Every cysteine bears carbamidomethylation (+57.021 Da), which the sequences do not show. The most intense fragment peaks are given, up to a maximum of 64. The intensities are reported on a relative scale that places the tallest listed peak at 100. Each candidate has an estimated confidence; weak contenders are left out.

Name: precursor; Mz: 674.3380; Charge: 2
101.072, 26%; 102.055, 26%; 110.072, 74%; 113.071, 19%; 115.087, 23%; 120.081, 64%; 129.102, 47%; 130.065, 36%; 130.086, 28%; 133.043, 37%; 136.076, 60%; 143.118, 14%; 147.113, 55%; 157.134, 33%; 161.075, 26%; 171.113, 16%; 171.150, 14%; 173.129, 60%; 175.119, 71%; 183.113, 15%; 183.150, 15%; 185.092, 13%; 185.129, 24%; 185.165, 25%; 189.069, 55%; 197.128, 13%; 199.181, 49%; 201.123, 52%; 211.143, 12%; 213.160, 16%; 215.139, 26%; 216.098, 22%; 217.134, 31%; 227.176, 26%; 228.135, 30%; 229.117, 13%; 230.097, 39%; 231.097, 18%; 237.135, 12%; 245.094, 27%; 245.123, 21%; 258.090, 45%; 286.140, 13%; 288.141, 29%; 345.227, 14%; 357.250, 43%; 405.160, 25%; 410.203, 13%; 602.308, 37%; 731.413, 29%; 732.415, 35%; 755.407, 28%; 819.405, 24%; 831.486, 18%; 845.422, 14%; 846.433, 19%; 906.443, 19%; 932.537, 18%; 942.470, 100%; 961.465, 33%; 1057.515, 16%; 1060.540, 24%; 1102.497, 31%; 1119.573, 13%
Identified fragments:
147.113  y1+
357.250  y3+
846.433  y8+
961.465  y9+
1060.540  y10+
189.069  b2+
288.141  b3+
129.102  y1-H2O+
130.086  y1-NH3+
161.075  a2+
102.055  imm E
Proposed peptide: GMVVDAMTGEPIK - very strong
Theoretical neutral mass: 1346.6574 Da | Precursor error: +3.0 ppm | Intensity explained: 20% | Neutral mass: 1346.661 Da | Residues whose order the peaks leave open: G1-M2, A6-E10, P11-I12

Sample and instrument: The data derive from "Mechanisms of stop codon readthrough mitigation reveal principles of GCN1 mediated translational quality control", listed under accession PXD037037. Organisms in this study: Caenorhabditis elegans and Homo sapiens. The study examines how metazoan cells clear proteins made by stop codon readthrough into the 3′UTR, involving the BAG6 chaperone complex and the ribosome collision sensor GCN1. Proteomics covers affinity pull-downs (GFP-Trap interactome and mRNA pull-down of a YFP reporter) from C. elegans and samples from human HEK293 cells. The protein sample was treated with trypsin for digestion. Fragmentation was carried out by HCD, with Q Exactive HF as the instrument.